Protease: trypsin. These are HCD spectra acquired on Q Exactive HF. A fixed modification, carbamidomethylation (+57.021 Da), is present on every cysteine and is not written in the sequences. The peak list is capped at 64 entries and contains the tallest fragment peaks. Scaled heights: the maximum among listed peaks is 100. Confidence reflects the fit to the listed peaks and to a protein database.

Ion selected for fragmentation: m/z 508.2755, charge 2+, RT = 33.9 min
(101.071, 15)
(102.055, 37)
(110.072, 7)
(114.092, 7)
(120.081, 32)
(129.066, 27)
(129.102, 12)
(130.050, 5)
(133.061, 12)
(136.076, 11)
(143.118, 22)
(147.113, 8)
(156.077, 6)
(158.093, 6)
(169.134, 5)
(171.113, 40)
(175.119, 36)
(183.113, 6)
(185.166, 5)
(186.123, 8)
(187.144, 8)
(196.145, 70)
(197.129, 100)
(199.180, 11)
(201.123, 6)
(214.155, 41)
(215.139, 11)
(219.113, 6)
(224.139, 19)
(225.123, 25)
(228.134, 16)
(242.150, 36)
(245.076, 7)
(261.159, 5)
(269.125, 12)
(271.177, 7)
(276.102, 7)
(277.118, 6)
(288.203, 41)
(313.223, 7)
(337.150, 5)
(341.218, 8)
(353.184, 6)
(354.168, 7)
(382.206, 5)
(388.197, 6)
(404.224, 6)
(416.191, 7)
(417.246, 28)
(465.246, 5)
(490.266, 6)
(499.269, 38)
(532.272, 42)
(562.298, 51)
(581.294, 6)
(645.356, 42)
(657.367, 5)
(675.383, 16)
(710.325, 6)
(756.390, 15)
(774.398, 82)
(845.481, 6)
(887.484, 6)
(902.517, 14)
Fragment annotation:
a(1): 101.071
imm E: 102.055
y(1)-NH3: 158.093
y(1): 175.119
a(2): 214.155
b(2)-H2O: 224.139
b(2)-NH3: 225.123
b(2): 242.150
internal-DE: 245.076
y(2)-NH3: 271.177
y(2): 288.203
b(3)-H2O: 353.184
b(3)-NH3: 354.168
y(3): 417.246
precursor-H2O²⁺: 499.269
y(4): 532.272
b(5)-H2O: 581.294
y(5): 645.356
y(6)-H2O: 756.390
y(6): 774.398
y(7): 887.484
Possible identities:
* QIELDELR (99%)
Mods: none | Theoretical neutral mass: 1014.5346 Da | Error: +1.8 ppm | Share of listed intensity explained: 47% | Bond coverage: 7 of 7 | Precursor neutral mass: 1014.536 Da
Another precursor seems to contribute: IGAVLPGNFK, 2+, precursor 508.30. Ions: y(1) 147.113, b(2) 171.113, b(4) 341.218, y(4) 465.246, y(5) 562.298, y(6) 675.383